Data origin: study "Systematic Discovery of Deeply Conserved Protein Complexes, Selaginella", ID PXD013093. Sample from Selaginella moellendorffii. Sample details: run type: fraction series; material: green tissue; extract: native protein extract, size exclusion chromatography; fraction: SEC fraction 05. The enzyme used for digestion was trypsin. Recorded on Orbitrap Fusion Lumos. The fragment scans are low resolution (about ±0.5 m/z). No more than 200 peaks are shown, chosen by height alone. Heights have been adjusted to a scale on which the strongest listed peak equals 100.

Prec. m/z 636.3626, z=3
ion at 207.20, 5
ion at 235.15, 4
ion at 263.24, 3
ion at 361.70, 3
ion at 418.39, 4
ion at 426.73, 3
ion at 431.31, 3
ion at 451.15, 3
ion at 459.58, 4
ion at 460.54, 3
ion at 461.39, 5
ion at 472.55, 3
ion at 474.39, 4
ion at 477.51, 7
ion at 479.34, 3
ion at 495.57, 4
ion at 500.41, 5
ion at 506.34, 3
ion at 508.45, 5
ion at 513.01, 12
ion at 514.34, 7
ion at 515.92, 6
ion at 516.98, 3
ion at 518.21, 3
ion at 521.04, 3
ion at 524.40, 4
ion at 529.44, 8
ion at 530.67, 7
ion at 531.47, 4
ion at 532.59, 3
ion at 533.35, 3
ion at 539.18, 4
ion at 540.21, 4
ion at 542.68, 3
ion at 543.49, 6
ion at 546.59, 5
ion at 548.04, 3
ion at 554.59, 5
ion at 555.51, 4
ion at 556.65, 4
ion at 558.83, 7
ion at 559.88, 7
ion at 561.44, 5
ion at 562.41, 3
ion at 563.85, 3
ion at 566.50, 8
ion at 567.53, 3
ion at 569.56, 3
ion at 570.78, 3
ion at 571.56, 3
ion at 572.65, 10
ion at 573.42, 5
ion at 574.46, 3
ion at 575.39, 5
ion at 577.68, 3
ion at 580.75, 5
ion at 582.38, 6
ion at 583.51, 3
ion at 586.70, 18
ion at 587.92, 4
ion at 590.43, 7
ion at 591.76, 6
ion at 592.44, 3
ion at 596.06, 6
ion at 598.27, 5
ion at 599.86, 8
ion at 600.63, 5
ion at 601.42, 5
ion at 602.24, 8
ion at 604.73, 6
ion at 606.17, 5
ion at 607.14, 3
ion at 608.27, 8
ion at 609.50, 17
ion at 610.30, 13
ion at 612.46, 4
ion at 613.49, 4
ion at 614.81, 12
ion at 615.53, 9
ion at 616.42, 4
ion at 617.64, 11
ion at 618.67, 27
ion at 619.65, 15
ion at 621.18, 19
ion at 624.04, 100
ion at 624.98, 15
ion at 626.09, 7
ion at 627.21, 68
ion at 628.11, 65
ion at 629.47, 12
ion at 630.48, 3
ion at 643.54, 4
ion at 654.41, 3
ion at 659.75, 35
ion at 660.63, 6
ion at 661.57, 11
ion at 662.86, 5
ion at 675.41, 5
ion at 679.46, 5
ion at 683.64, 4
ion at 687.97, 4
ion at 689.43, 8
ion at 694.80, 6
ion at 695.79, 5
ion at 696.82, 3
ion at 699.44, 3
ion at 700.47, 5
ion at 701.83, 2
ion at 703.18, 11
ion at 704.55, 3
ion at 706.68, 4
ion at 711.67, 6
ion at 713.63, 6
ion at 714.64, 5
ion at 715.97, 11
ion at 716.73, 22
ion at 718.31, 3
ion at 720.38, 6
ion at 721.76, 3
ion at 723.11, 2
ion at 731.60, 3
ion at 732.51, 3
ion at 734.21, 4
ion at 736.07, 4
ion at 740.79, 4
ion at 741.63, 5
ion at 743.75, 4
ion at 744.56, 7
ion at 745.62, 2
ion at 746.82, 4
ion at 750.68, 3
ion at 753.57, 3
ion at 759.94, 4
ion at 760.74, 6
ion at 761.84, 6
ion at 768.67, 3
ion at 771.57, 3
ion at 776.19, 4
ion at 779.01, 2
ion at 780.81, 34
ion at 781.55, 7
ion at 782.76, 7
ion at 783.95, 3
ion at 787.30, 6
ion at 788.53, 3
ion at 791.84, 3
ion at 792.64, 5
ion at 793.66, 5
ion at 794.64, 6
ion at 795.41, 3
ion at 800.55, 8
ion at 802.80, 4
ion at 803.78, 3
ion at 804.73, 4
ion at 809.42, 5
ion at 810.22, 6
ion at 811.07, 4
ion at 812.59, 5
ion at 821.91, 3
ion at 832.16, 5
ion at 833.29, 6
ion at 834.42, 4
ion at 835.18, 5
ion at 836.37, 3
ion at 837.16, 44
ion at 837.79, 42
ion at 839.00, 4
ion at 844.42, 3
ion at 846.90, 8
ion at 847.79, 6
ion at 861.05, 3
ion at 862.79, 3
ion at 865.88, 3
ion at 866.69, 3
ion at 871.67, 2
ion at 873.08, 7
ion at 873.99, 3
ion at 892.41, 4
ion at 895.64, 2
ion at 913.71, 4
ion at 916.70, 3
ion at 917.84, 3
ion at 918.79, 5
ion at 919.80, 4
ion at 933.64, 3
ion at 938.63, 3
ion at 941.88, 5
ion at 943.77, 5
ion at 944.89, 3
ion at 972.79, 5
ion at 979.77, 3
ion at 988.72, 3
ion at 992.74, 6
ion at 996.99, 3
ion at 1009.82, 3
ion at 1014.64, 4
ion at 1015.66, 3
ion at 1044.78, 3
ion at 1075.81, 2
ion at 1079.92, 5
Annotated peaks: 624.04 y11++ | 659.75 y12++ +A | 780.81 y14++ +EL | 837.16 y15++ +L | 235.15 b2 +SF | 661.57 b6 | 614.81 y11-H2O++
Sequences that fit:
- SFLELAGDRPIFTTVLK, probability 90%
Modified residues: none; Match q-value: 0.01; Observed mass: 1906.066 Da